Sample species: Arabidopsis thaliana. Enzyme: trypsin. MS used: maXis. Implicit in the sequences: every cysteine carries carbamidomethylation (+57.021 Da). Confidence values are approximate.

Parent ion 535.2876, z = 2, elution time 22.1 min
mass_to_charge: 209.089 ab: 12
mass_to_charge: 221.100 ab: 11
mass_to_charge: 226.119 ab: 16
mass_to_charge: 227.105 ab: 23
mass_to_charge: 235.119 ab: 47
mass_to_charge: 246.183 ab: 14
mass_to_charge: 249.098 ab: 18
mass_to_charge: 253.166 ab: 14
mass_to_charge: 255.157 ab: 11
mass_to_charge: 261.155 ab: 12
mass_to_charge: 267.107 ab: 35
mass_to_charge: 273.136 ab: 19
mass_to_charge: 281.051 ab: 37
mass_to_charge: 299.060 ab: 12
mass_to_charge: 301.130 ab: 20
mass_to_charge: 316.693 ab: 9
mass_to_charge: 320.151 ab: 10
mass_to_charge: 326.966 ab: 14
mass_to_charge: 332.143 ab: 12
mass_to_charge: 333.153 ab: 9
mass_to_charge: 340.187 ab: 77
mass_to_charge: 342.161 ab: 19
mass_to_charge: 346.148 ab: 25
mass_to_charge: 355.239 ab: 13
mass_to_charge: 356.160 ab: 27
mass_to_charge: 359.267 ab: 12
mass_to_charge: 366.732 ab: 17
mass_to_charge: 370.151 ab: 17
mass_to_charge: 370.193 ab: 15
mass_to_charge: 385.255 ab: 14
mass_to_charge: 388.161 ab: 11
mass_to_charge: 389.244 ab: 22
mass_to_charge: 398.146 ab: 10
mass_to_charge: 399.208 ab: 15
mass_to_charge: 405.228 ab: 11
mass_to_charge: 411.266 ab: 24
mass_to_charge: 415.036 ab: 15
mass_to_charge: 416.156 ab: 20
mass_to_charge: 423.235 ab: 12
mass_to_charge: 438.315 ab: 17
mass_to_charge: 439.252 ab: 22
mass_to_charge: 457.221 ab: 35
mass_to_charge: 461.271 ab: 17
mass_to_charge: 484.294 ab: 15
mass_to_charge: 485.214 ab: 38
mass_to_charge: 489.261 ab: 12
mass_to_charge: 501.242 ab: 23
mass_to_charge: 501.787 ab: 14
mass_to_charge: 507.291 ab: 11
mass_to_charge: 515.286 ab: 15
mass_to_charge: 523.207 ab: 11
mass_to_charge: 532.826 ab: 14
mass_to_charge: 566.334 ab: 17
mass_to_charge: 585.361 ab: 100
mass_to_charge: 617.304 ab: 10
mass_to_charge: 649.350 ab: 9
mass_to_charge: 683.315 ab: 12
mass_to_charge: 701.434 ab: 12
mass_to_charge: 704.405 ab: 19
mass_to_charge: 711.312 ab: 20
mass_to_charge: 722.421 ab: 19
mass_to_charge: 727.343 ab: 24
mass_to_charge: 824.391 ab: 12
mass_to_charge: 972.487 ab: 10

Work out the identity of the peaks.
{"246.183": "y2 +VK", "359.267": "y3 +L", "585.361": "y5 +PE", "722.421": "y6 +H", "485.214": "b4", "711.312": "b6 +PE", "356.160": "b6²⁺", "824.391": "b7 +L", "704.405": "y6-H2O", "457.221": "a4", "683.315": "a6", "340.187": "PEL internal", "370.151": "SYH-H2O internal", "388.161": "SYH internal"}

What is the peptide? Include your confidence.
1. PSYHPELVK (prob. 0.90)

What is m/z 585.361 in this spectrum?
The signal at m/z 585.361 is annotated y5: the last 5 residues (PELVK), charge 1+.